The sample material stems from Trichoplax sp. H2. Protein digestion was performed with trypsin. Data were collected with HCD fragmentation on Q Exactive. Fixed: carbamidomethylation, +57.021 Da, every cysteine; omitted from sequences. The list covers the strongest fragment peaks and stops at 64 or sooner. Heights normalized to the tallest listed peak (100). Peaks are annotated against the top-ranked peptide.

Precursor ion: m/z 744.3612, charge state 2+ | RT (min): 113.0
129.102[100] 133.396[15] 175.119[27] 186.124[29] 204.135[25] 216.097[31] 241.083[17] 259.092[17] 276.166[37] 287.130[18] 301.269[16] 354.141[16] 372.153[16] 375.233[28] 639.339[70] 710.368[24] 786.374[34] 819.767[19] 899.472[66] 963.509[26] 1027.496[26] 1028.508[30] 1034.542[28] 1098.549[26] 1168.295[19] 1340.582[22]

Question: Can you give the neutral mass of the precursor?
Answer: First m/z − 1.00728, then × 2: 1486.708 Da.

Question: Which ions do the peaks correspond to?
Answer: 639.34 is y5, 899.47 is y7, 276.17 is y2, 786.37 is y6, 216.10 is b3, 375.23 is y3, 175.12 is y1, 1098.55 is y9, 372.15 is b5-H2O

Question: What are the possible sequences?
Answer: AGSSSAQLM[+15.9949]TYVTR, 99%

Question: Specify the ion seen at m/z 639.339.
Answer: m/z: 639.339 | Ion: y5 | Description: the last 5 residues (TYVTR), charge 1+